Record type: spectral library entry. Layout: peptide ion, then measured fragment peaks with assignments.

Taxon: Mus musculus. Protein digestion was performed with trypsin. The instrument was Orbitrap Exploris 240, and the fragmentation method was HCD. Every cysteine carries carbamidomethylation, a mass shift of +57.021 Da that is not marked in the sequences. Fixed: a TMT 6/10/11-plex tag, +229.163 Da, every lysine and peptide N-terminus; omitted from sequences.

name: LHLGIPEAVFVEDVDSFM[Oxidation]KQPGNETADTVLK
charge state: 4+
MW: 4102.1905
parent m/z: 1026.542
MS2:
110.070 = 5 (immonium H) / 120.079 = 15 (immonium F) / 136.074 = 4 / 199.104 = 5 (int. PE-CO) / 219.146 = 7 (int. VF-CO) / 227.099 = 16 (int. PE)
228.099 = 4 / 230.166 = 29 (intact tag) / 247.140 = 6 (int. VF) / 269.120 = 4 (int. PGN) / 298.135 = 41 (int. PEA) / 313.239 = 4
325.708 = 10 (b4++) / 343.249 = 5 (b1) / 368.251 = 9 / 369.207 = 6 / 376.270 = 30 (y1) / 382.250 = 13 (b5++)
397.201 = 9 (int. GIPE) / 398.161 = 6 (int. PGNE) / 452.311 = 4 (a2) / 480.307 = 13 (b2) / 481.300 = 5 / 489.352 = 36 (y2)
491.205 = 4 (int. FVED) / 495.295 = 28 (b7++) / 505.312 = 10 / 516.815 = 5 / 530.813 = 56 (b8++) / 544.267 = 6 (int. PEAVF)
566.348 = 7 / 580.347 = 36 (b9++) / 588.419 = 13 (y3) / 593.388 = 15 (b3) / 618.393 = 4 / 650.409 = 42 (b4)
653.880 = 10 (b10++) / 679.390 = 4 / 685.265 = 4 / 689.465 = 21 (y4) / 735.495 = 18 (a5) / 763.490 = 100 (b5)
803.450 = 4 / 804.493 = 13 (y5) / 875.527 = 9 (y6) / 930.519 = 4 / 976.574 = 9 (y7) / 982.475 = 4
989.586 = 8 (b7) / 1060.617 = 11 (b8) / 1077.491 = 5 / 1084.240 = 4 / 1088.591 = 4 (y8-NH3) / 1089.088 = 8
1105.613 = 4 (y8) / 1133.559 = 3 / 1146.102 = 5 / 1159.683 = 12 (b9) / 1196.135 = 4 / 1228.133 = 3
1253.646 = 4 / 1276.676 = 4 (y10) / 1306.747 = 4 (b10) / 1373.724 = 18 (y11)
Chance of being right: 99%

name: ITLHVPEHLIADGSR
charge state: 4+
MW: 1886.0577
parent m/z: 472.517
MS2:
110.070 = 100 (immonium H) / 120.079 = 10 / 143.116 = 4 / 159.089 = 7 / 175.116 = 8 (y1) / 199.105 = 4
226.079 = 6 / 227.099 = 4 / 230.166 = 24 (intact tag) / 244.089 = 6 (int. ADG) / 248.176 = 8 / 319.167 = 26 (y3)
322.724 = 5 / 336.161 = 6 / 343.249 = 4 (b1) / 347.721 = 16 (b4++) / 364.156 = 5 (int. PEH) / 372.762 = 6
373.247 = 6 / 376.270 = 11 / 387.243 = 10 / 397.254 = 6 (b5++) / 408.281 = 37 / 416.762 = 6
421.754 = 4 / 430.759 = 23 / 434.192 = 4 (y4) / 444.295 = 16 (b2) / 459.270 = 5 / 460.277 = 58
464.822 = 28 / 465.270 = 18 / 474.274 = 56 / 505.228 = 22 (y5) / 510.300 = 4 (b7++) / 515.343 = 5
516.818 = 31 / 520.336 = 5 / 529.342 = 10 / 530.815 = 16 / 539.367 = 5 (b3-H2O) / 557.377 = 32 (b3)
564.831 = 5 / 577.849 = 6 / 581.339 = 4 / 586.362 = 22 / 591.847 = 3 / 595.336 = 17
618.310 = 20 (y6) / 628.424 = 11 / 633.366 = 6 / 634.328 = 4 / 641.878 = 4 / 642.372 = 7
650.882 = 9 / 652.358 = 10 / 694.434 = 21 (b4) / 708.364 = 5 / 716.877 = 5 / 727.489 = 4
731.390 = 8 (y7) / 762.423 = 4 / 793.501 = 11 (b5) / 798.528 = 6
Chance of being right: 99%

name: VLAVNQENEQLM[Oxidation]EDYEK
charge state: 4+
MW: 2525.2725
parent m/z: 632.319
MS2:
110.070 = 4 / 120.079 = 3 / 132.075 = 5 / 136.074 = 30 (immonium Y) / 180.099 = 6 / 181.058 = 2
197.125 = 2 / 199.068 = 2 / 209.052 = 3 / 213.084 = 2 / 214.115 = 3 (int. VN) / 216.095 = 2 (int. EN-CO)
226.079 = 8 (int. EN-H2O) / 227.063 = 3 (int. ED-H2O) / 230.166 = 18 (intact tag) / 240.094 = 3 (int. QE-H2O) / 241.078 = 3 / 243.105 = 5 (int. NQ)
244.089 = 7 (int. EN) / 245.073 = 2 (int. ED) / 248.177 = 5 / 251.099 = 4 / 258.105 = 4 (int. QE) / 259.071 = 2 (int. M[Oxidation]E-H2O)
277.081 = 5 (int. M[Oxidation]E) / 301.239 = 5 (a1) / 310.098 = 3 / 328.109 = 2 / 329.233 = 16 (b1) / 337.109 = 4
338.093 = 4 / 354.135 = 3 (int. NQE-H2O) / 355.119 = 7 / 372.145 = 8 (int. NQE) / 376.270 = 38 (y1) / 392.106 = 5 (int. M[Oxidation]ED)
414.321 = 2 (a2) / 442.316 = 33 (b2) / 466.148 = 2 / 483.176 = 2 / 485.358 = 6 (a3) / 487.300 = 7 (y2-H2O)
505.311 = 39 (y2) / 512.348 = 2 / 513.352 = 100 (b3) / 584.424 = 5 (a4) / 605.310 = 3 / 612.419 = 52 (b4)
613.824 = 3 / 629.445 = 4 / 668.371 = 34 (y3) / 698.466 = 2 (a5) / 726.459 = 18 (b5) / 743.487 = 2
783.395 = 17 (y4) / 837.491 = 2 (b6-NH3) / 854.516 = 6 (b6) / 894.427 = 8 (y5-H2O) / 912.436 = 16 (y5) / 966.531 = 3 (b7-NH3)
983.556 = 5 (b7) / 995.471 = 8 (y6-CH4SO) / 1059.469 = 3 (y6) / 1108.553 = 4 (y7-CH4SO)
Chance of being right: 99%

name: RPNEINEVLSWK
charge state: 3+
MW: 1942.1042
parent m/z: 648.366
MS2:
110.070 = 27 / 120.079 = 8 / 124.085 = 5 / 136.074 = 7 / 159.089 = 20 (immonium W) / 175.116 = 5
201.120 = 6 (int. LS) / 228.104 = 5 / 230.166 = 44 (intact tag) / 244.090 = 7 (int. NE) / 246.120 = 7 / 248.176 = 9
273.164 = 6 (y2-NH3++) / 344.244 = 6 / 349.706 = 30 / 363.703 = 28 (b4++) / 369.240 = 6 / 376.270 = 77 (y1)
386.266 = 7 (b1) / 406.246 = 12 / 420.244 = 11 (b5++) / 463.268 = 11 / 468.752 = 5 (b6-NH3++) / 477.265 = 56 (b6++)
489.354 = 7 / 493.824 = 5 / 527.788 = 73 / 533.272 = 12 (b7-NH3++) / 535.634 = 7 / 541.785 = 100 (b7++)
545.269 = 5 / 559.324 = 6 / 562.346 = 44 (y2) / 568.656 = 7 / 576.384 = 9 / 577.321 = 13
580.331 = 6 (b3-NH3) / 590.826 = 5 / 591.318 = 26 (b8++) / 606.351 = 6 / 644.335 = 4 / 682.869 = 5
698.404 = 7 (a4) / 709.370 = 26 (b4-NH3) / 726.397 = 12 (b4) / 762.458 = 49 (y4) / 812.105 = 4 / 822.452 = 9 (b5-NH3)
839.481 = 7 (b5) / 861.524 = 12 (y5) / 893.487 = 7 / 893.984 = 9 / 936.495 = 6 (b6-NH3) / 953.522 = 17 (b6)
1054.567 = 29 (a7) / 1065.537 = 10 (b7-NH3) / 1082.561 = 33 (b7) / 1104.609 = 5 (y7) / 1153.635 = 8 (a8) / 1181.631 = 6 (b8)
1182.628 = 7 (b8 isotope) / 1266.720 = 5 / 1267.719 = 7 / 1353.752 = 4
Chance of being right: 99%

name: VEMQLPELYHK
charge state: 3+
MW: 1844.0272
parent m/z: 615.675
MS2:
110.070 = 41 (immonium H) / 120.079 = 9 / 136.074 = 23 (immonium Y) / 156.075 = 4 / 159.089 = 12 / 166.059 = 2
175.116 = 6 / 188.157 = 4 / 199.105 = 13 (int. PE-CO) / 211.141 = 2 (int. LP) / 212.100 = 2 / 213.083 = 3
227.099 = 30 (int. PE) / 228.108 = 2 / 230.073 = 2 / 230.166 = 49 (intact tag) / 230.175 = 3 / 234.164 = 3
237.164 = 2 / 248.177 = 15 / 257.157 = 3 / 257.167 = 37 (y2++) / 301.126 = 2 (int. YH) / 301.239 = 5 (a1)
304.157 = 2 / 329.233 = 10 (b1) / 330.184 = 3 (y3-NH3++) / 338.697 = 5 (y3++) / 340.182 = 11 (int. LPE) / 343.249 = 3
358.212 = 3 / 359.189 = 3 / 376.270 = 66 (y1) / 414.207 = 2 (int. LYH) / 430.278 = 3 (a2) / 458.274 = 43 (b2)
475.248 = 2 / 490.275 = 3 / 497.321 = 3 / 508.285 = 4 (y6++) / 513.326 = 66 (y2) / 529.310 = 3
561.319 = 7 (a3) / 589.312 = 53 (b3) / 591.263 = 2 / 606.339 = 28 / 610.403 = 4 / 629.337 = 3
676.386 = 30 (y3) / 689.373 = 19 (a4) / 717.368 = 100 (b4) / 745.383 = 5 / 789.468 = 12 (y4) / 802.456 = 9 (a5)
822.475 = 2 / 830.450 = 42 (b5) / 900.497 = 2 (y5-H2O) / 918.510 = 6 (y5) / 928.496 = 2 / 997.555 = 2 (y6-H2O)
1015.564 = 14 (y6) / 1028.552 = 5 (a7) / 1056.540 = 16 (b7) / 1169.627 = 3 (b8)
Chance of being right: 99%